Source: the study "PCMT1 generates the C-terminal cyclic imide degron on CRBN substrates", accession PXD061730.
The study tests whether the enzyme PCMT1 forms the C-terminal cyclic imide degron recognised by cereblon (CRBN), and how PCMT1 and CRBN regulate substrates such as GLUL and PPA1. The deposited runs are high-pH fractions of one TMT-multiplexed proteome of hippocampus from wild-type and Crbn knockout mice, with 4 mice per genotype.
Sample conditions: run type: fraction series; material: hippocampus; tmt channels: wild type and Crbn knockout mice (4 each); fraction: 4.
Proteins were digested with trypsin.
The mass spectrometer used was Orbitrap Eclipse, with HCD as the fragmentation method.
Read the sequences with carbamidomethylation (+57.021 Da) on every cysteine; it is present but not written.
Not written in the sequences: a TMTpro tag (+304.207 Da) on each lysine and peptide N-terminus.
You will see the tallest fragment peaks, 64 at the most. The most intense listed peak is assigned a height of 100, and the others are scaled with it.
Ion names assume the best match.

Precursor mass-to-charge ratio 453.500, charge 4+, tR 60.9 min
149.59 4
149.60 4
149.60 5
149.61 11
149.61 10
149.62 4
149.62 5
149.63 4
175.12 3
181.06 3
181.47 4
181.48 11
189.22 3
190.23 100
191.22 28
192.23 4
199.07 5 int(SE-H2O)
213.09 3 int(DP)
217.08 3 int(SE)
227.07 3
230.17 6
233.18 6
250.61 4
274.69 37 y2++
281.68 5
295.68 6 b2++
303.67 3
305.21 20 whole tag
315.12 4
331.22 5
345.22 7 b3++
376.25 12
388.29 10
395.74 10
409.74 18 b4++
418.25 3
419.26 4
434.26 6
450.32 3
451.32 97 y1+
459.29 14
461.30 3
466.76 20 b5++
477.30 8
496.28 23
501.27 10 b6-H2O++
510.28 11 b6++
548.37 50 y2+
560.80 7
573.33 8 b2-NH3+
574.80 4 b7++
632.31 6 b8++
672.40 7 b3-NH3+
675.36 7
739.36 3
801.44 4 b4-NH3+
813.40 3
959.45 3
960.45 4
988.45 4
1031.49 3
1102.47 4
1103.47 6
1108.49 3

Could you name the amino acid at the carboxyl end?
Residue: lysine (K).

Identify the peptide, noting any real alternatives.
REVENSEDPK (99%)

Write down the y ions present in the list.
y1 and y2.

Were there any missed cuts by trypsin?
Yes; the enzyme missed 1, after R1.

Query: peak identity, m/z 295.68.
The peak at m/z 295.68 is b2++: the first 2 residues (RE), charge 2+.

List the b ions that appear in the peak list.
b2, b3, b4, b5, b6, b7 and b8.